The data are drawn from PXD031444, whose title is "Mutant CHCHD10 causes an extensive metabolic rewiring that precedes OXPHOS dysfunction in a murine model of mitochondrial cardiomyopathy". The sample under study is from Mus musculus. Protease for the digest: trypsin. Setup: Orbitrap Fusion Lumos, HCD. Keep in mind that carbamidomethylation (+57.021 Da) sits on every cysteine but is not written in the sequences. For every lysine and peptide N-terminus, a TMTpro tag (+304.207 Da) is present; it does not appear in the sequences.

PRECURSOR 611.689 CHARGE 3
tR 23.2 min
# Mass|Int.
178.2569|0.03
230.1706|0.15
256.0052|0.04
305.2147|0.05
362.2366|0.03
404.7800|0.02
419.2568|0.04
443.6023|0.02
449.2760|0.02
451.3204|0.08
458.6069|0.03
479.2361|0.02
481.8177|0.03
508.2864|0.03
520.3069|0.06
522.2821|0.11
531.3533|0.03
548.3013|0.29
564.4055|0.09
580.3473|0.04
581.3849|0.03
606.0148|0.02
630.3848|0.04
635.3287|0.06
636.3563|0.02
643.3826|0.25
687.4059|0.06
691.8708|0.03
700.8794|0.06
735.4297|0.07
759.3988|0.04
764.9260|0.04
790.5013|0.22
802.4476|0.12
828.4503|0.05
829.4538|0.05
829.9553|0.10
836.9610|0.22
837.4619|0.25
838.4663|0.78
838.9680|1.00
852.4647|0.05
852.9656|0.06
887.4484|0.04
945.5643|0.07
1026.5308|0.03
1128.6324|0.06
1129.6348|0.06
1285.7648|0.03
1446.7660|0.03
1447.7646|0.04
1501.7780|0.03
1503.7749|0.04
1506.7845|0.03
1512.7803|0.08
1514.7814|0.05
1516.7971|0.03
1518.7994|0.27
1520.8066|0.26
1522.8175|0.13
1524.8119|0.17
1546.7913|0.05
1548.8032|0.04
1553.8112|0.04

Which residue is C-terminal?
Lysine (K)

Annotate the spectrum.
m/z 305.21: whole tag
m/z 362.24: b1
m/z 419.26: b2
m/z 451.32: y1
m/z 520.31: a3
m/z 522.28: b7 2+
m/z 548.30: b3
m/z 564.41: y2
m/z 606.01: p-NH3 3+
m/z 635.33: b9 2+
m/z 643.38: y8 2+
m/z 691.87: b10 2+
m/z 759.40: b5
m/z 790.50: y4
m/z 887.45: b6
m/z 1026.53: b7-NH3
m/z 1285.76: y8

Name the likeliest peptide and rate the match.
GGEPNQRPELK 0.99

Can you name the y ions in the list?
y1, y2, y4 and y8.

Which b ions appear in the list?
b1, b2, b3, b5, b6, b7, b9 and b10.